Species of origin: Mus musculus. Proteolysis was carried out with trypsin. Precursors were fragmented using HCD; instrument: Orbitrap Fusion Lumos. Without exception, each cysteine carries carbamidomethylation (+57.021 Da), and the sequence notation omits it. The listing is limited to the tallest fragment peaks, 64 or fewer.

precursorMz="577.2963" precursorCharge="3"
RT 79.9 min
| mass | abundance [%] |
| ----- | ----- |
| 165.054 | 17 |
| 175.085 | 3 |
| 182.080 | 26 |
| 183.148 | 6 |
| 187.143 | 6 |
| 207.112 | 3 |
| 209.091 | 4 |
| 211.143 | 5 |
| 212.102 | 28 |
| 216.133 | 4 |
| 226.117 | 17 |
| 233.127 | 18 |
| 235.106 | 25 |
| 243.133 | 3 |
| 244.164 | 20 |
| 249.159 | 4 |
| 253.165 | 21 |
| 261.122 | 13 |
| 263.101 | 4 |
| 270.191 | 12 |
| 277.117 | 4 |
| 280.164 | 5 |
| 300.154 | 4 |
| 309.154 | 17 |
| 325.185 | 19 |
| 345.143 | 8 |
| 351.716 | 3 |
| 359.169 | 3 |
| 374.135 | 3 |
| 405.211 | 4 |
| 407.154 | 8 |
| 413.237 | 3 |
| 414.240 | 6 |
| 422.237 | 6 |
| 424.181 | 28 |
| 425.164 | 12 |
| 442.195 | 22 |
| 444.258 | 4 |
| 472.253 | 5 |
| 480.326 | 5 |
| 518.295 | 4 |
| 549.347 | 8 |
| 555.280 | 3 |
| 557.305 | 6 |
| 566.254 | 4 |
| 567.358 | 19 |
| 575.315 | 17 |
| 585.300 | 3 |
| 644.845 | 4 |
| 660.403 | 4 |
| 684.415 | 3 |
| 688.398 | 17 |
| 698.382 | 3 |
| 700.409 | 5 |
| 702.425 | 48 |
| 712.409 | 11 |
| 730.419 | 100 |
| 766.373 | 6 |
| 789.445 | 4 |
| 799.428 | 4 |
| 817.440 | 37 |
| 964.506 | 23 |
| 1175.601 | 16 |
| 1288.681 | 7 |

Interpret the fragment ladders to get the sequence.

The precursor appears at m/z 577.2963 with charge 3+; its neutral mass is 1728.867 Da.

From the C-terminus, the y series, with water plus one proton (19.018) as its origin:
y1 182.080: +163.062 = Y
y2 345.143: +163.063 = Y
y3 442.195: +97.052 = P
y4 555.280: +113.085 = L/I
y6 766.373: +211.093 = tentatively N + P, order unknown
Remainder from the last y ion to MH+: 963.50 = a gap that this step does not resolve

b ladder (N-terminus first), start = proton (1.007):
b 405.211: +404.204 = a gap that this step does not resolve
b 518.295: +113.084 = L/I
b 575.315: +57.020 = G
b 688.398: +113.083 = L/I
b 817.440: +129.042 = E
b 964.506: +147.066 = F
b 1175.601: +211.095 = tentatively N + P, order unknown
b 1288.681: +113.080 = L/I
Difference between MH+ less water and the last b ion: 423.18 = a gap that this step does not resolve

Sequence with mass gaps: [gap 404.204]LGLEF[gap 211.095]LPYY. Any L could be I.

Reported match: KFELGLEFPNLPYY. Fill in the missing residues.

Gap 404.204 -> KFE (404.206)
Gap 211.095 -> PN (211.096)
Whole peptide: calculated 1728.876 Da, measured 1728.867.

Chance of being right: 0.99
Interpreted peaks:
182.080 y1
345.143 y2
442.195 y3
555.280 y4
766.373 y6
405.211 b3
518.295 b4
575.315 b5
688.398 b6
817.440 b7
964.506 b8
1175.601 b10
1288.681 b11
644.845 b11²⁺
424.181 y3-H2O
557.305 b5-H2O
799.428 b7-H2O
660.403 a6
789.445 a7
300.154 internal-ELG
325.185 internal-PNL
359.169 internal-FPN
413.237 internal-ELGL
422.237 internal-PNLP
472.253 internal-FPNL
585.300 internal-PNLPY